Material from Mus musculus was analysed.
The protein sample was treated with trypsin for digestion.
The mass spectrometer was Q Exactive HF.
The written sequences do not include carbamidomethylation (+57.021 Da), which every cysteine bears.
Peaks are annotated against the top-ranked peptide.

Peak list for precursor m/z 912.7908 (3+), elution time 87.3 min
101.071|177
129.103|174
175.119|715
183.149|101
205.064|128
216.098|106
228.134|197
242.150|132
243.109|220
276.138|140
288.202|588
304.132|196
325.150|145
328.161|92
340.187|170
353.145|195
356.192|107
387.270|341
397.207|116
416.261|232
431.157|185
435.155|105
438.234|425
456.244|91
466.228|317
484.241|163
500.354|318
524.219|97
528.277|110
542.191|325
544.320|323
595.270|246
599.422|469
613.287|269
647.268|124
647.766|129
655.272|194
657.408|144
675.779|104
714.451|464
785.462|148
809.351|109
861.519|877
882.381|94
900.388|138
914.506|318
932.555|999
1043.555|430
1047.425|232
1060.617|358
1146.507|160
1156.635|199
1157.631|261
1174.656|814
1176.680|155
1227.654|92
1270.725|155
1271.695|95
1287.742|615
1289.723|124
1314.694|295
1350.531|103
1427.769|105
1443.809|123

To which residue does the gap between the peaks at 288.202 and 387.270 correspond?
The spacing comes out at 99.068. That corresponds to valine (V), residue mass 99.068.

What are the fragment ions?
{"175.119": "y1", "288.202": "y2", "387.270": "y3", "500.354": "y4", "599.422": "y5", "714.451": "y6", "861.519": "y7", "932.555": "y8", "1060.617": "y9", "1174.656": "y10", "1287.742": "y11", "484.241": "b5", "613.287": "b6", "900.388": "b9", "1047.425": "b10", "1146.507": "b11", "1156.635": "y10-H2O", "1157.631": "y10-NH3", "1270.725": "y11-NH3", "353.145": "b4-H2O", "466.228": "b5-H2O", "595.270": "b6-H2O", "882.381": "b9-H2O", "456.244": "a5", "205.064": "int(M(+15.99)G)", "228.134": "int(LN)", "243.109": "int(NQ)", "304.132": "int(VM(+15.99)G)", "340.187": "int(PLE)", "356.192": "int(LNQ)", "397.207": "int(GPLE)", "435.155": "int(SEAM(+15.99))", "101.071": "immonium Q"}

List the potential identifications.
ESGPLESEAM(+15.99)VM(+15.99)GVLNQAFDVLVLR
Certainty: firm
Could also be: nothing close

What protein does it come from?
DIS3-like exonuclease 2 (Dis3l2, Q8CI75), residues 762 to 786.

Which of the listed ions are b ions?
b5, b6, b9, b10 and b11.